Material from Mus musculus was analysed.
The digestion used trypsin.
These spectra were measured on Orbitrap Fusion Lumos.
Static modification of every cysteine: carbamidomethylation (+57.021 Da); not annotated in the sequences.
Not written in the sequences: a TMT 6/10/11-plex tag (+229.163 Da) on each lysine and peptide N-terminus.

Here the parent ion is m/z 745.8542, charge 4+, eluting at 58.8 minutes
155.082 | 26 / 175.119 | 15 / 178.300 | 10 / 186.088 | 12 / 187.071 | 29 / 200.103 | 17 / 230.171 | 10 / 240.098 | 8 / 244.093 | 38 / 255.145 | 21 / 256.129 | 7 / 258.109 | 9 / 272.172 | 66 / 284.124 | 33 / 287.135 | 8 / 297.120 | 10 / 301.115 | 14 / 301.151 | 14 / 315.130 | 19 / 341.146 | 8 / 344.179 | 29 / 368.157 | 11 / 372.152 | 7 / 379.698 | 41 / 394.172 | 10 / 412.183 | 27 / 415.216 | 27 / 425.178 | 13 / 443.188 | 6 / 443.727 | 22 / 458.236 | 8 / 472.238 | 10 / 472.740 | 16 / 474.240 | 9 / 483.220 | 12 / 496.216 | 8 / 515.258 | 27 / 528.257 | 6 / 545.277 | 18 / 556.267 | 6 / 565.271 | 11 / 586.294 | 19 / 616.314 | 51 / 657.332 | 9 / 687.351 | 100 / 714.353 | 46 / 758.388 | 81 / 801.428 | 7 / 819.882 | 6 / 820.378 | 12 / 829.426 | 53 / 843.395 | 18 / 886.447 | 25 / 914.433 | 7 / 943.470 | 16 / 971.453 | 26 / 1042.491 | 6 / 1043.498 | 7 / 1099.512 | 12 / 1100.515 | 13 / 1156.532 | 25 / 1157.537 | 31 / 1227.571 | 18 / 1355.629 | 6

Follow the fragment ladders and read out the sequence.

The precursor, m/z 745.8542 with charge state 4+, has neutral mass 2979.388 Da.

Stepping through the y ions from the C-terminus, beginning from water plus a proton (19.018):
y1 175.119: +156.101 = R
y2 272.172: +97.053 = P
y? 458.236: +186.064 = possibly W, or A + D, or E + G (order not shown)
y? 515.258: +57.022 = G
y? 586.294: +71.036 = A
y? 657.332: +71.038 = A
y? 714.353: +57.021 = G
y? 843.395: +129.042 = E
y? 914.433: +71.038 = A
y? 971.453: +57.020 = G
y? 1042.491: +71.038 = A
y? 1099.512: +57.021 = G
y? 1156.532: +57.020 = G
y? 1227.571: +71.039 = A
y? 1355.629: +128.058 = Q
Remaining mass between the last y ion and MH+: 1624.77 = an unread stretch

b-ion ladder, read starting at the N-terminus, from a single proton (1.007):
b2 474.240: +473.233 = possibly D + E, or M(+15.99) + P, after taking off the terminal +229.16 (order not shown)
b3 545.277: +71.037 = A
b4 616.314: +71.037 = A
b5 687.351: +71.037 = A
b6 758.388: +71.037 = A
b7 829.426: +71.038 = A
b8 886.447: +57.021 = G
b9 943.470: +57.023 = G

Joining the ladders at b 943.470 and y 1355.629: 682.30 = an unread stretch

Partial sequence: (473.233 Da)AAAAAGG(682.30 Da)QAGGAGAEGAAG(186.064 Da)PR.

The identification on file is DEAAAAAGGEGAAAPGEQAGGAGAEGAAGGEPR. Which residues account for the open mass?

The gap of 473.233 is (+229.16)-DE, calculated 473.232.
The gap of 682.30 is EGAAAPGE, calculated 682.292.
The gap of 186.064 is GE, calculated 186.064.
The whole peptide comes to 2979.376 Da, against 2979.388 measured.

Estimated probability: 99%
What each peak is:
- internal PG, 155.082
- y1, 175.119
- internal AGG, 186.088
- internal GE, 187.071
- internal QA, 200.103
- cleaved tag, 230.171
- internal EQ-H2O, 240.098
- internal GGE, 244.093
- y2-NH3, 255.145
- internal EQ, 258.109
- y2, 272.172
- internal PGE, 284.124
- internal GEQ-H2O, 297.120
- internal GGEG, 301.115
- internal GEQ, 315.130
- internal GGEP, 341.146
- internal PGEQ, 412.183
- y4, 458.236
- b2, 474.240
- internal PGEQA, 483.220
- y5, 515.258
- b3, 545.277
- y6, 586.294
- b4, 616.314
- y7, 657.332
- b5, 687.351
- y8, 714.353
- b6, 758.388
- a7, 801.428
- y19++, 819.882
- y19++ 13C, 820.378
- b7, 829.426
- y9, 843.395
- b8, 886.447
- y10, 914.433
- b9, 943.470
- y11, 971.453
- y12, 1042.491
- y12 13C, 1043.498
- y13, 1099.512
- y13 13C, 1100.515
- y14, 1156.532
- y14 13C, 1157.537
- y15, 1227.571
- y16, 1355.629